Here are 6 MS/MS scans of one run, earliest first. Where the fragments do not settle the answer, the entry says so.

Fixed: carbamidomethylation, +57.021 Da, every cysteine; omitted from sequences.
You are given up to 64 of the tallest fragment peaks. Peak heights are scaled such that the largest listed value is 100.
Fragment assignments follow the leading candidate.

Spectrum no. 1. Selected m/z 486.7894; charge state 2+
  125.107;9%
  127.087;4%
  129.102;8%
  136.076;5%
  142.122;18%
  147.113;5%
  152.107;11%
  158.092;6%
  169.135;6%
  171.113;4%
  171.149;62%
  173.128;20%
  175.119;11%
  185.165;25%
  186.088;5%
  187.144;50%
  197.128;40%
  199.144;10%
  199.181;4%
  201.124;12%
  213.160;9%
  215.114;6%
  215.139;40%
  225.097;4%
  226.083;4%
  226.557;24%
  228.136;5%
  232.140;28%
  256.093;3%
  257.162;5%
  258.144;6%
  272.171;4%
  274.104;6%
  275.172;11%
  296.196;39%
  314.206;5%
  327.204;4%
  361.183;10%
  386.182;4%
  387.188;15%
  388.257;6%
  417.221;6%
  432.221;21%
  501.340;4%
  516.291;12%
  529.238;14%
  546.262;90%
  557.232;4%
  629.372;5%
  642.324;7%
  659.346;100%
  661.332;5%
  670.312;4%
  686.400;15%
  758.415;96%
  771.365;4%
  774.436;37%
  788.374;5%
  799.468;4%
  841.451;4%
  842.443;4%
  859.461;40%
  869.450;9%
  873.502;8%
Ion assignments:
147.11,y1
275.17,y2
388.26,y3
501.34,y4
774.44,y7
873.50,y8
199.14,b2
129.10,y1-H2O
257.16,y2-H2O
258.14,y2-NH3
171.15,a2
Candidate peptides:
  VVGSELIQK (0.90)
Looks chimeric with: LTVLNAEGR [z=2] - y1 175.12, b2 215.14, y2 232.14, b3 314.21, y3 361.18, y4 432.22, y5 546.26, y6 659.35, y7 758.42, y8 859.46

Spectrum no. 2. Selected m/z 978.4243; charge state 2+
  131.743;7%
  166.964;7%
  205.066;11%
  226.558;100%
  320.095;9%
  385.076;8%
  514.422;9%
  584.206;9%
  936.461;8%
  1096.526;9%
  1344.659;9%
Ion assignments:
1096.53,y9
1344.66,y11
205.07,b2
320.10,b3
Candidate peptides:
  M(ox)GDEYFTFLTECTTPK (0.90)

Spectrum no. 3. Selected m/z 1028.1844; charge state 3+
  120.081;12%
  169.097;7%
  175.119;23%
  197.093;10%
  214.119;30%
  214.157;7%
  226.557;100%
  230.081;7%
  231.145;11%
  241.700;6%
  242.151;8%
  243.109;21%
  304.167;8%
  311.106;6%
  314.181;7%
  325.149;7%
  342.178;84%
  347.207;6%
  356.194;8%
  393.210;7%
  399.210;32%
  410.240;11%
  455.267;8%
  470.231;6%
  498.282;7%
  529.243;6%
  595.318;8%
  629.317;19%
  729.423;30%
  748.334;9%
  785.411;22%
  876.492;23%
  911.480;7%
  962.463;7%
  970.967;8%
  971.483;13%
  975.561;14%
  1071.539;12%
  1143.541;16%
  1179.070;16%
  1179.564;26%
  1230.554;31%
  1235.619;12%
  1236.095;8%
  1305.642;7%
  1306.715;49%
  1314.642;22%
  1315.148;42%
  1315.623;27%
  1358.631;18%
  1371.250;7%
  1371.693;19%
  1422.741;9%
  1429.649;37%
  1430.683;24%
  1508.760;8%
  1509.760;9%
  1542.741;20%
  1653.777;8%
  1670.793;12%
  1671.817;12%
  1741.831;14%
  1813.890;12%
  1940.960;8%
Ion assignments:
175.12,y1
399.21,y3
498.28,y4
629.32,y5
785.41,y7
393.21,y7++
971.48,y8
1143.54,y10
1230.55,y11
1358.63,y12
1429.65,y13
1542.74,y14
1670.79,y15
1741.83,y16
1940.96,y18
970.97,y18++
1179.07,y22++
1235.62,y23++
1314.64,y25++
214.12,b2
342.18,b3
455.27,b4
1653.78,y15-NH3
962.46,y18-NH3++
1305.64,y25-H2O++
197.09,b2-NH3
325.15,b3-NH3
595.32,b6-H2O
314.18,a3
214.16,int QI-CO
242.15,int QI
243.11,int NQ
356.19,int NQI
1179.56,y22++ iso1
1315.15,y25++ iso1
Candidate peptides:
  VNQIGTISESIQAAQLAQSDGWGVMVSHR (0.99)
Looks chimeric with: VGFAGNSDPSFVFPTAIATR [z=2] - b3 304.17, y3 347.21, y7 729.42, y8 876.49, y9 975.56, y12 1306.72

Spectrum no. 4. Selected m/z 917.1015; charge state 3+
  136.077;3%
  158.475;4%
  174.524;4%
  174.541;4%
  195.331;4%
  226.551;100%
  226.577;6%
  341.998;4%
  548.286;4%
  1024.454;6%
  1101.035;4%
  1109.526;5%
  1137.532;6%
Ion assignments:
548.29,y5
1024.45,y9
1137.53,y10
1101.04,y21-NH3++
Candidate peptides:
  GGSSGDAGGAGDRVLNQILTEMDGMNVK (0.60)

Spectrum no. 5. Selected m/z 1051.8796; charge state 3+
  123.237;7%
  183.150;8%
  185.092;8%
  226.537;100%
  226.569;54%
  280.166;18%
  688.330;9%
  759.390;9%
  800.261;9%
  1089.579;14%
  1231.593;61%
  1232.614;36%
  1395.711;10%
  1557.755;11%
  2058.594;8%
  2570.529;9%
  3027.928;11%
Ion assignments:
688.33,y6
1231.59,y11
1557.76,y13
1089.58,b11
759.39,b7-H2O
Candidate peptides:
  QVLPHMAALGAPLPSIYYPDFIAANQEAR (0.60)

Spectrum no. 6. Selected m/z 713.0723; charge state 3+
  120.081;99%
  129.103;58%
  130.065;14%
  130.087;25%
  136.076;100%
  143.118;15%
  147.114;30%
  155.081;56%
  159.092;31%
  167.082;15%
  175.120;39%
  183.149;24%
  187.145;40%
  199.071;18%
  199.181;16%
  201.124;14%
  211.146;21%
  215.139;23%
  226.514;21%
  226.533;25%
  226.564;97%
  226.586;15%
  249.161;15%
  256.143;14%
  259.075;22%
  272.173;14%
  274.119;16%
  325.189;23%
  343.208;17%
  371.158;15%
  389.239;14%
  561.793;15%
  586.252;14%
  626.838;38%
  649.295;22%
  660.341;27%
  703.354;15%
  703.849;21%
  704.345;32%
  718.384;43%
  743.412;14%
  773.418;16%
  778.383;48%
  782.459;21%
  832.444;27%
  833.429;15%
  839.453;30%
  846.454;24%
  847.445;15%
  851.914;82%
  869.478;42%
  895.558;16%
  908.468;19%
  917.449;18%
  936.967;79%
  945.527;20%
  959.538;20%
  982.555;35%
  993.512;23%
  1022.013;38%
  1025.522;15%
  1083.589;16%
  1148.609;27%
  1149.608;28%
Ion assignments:
175.12,y1
718.38,y6
832.44,y7
945.53,y8
869.48,b7
982.56,b8
215.14,a2
120.08,immonium F
Candidate peptides:
  ELREVIELPLLNPELFGR (0.75)

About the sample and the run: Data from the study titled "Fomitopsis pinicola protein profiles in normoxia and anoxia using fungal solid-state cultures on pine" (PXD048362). Organism of origin: Fomitopsis pinicola. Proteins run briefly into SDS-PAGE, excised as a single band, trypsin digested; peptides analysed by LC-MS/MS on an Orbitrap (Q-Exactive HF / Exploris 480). Enzymatic digestion was performed using trypsin. Spectrometer: Orbitrap Exploris 480.